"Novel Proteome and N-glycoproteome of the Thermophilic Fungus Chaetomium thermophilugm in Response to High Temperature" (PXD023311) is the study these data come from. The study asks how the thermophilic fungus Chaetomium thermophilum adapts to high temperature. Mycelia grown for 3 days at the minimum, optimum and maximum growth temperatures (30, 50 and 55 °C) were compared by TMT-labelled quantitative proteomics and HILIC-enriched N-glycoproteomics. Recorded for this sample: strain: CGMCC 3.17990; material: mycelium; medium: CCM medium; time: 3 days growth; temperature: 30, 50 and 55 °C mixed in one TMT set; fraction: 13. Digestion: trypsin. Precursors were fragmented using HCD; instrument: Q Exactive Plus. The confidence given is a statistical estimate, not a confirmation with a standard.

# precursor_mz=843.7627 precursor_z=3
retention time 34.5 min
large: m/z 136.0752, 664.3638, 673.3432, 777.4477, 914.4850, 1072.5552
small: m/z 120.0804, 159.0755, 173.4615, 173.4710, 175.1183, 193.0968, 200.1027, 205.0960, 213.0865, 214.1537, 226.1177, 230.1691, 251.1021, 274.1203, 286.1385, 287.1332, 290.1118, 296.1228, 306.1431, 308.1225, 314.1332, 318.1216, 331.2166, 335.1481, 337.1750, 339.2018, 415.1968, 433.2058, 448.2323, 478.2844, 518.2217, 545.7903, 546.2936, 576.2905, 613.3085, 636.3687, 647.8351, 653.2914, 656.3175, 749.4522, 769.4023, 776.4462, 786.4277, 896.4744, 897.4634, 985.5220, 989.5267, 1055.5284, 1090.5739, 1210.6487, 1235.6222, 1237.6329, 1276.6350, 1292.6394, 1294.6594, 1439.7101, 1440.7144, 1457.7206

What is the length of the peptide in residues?
19 residues long.

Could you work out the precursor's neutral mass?
Result 2528.266 Da; calc: (m/z − 1.00728) × 3.

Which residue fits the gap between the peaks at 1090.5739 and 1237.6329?
Between the peaks lies a gap of 147.0590, matching phenylalanine (F), for which the residue mass is 147.0684.

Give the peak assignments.
175.1183: y1 | 335.1481: y2 | 448.2323: y3 | 576.2905: y4 | 673.3432: y5 | 337.1750: y5 2+ | 786.4277: y6 | 914.4850: y7 | 985.5220: y8 | 1072.5552: y9 | 1235.6222: y10 | 1292.6394: y11 | 1439.7101: y12 | 331.2166: b1 | 478.2844: b2 | 664.3638: b3 | 777.4477: b4 | 989.5267: b6 | 1090.5739: b7 | 1237.6329: b8 | 1294.6594: b9 | 1457.7206: b10 | 318.1216: y2-NH3 | 656.3175: y5-NH3 | 769.4023: y6-NH3 | 897.4634: y7-NH3 | 1055.5284: y9-NH3 | 636.3687: a3 | 749.4522: a4 | 159.0755: internal-SA | 200.1027: internal-AQ | 205.0960: internal-FG | 213.0865: internal-PD | 226.1177: internal-PQ | 251.1021: internal-YS | 274.1203: internal-LC[Carbamidomethyl] | 287.1332: internal-SAQ | 290.1118: internal-GYS-H2O | 296.1228: internal-PDT-H2O | 306.1431: internal-TFG | 308.1225: internal-GYS | 314.1332: internal-PDT | 339.2018: internal-QLP | 518.2217: internal-PDTFG | 120.0804: F immonium | 136.0752: Y immonium | 230.1691: tag ion | 1440.7144: y12 13C

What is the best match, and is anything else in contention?
- [TMT6plex]-TFWLPDTFGYSAQLPQLC[Carbamidomethyl]R | 0.99

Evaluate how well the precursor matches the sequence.
We calculate m/z 843.7648, so the error is -2.5 ppm.

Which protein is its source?
Alpha-mannosidase (CTHT_0067100, G0SGP6, Chaetomium thermophilum), residues 399 to 417.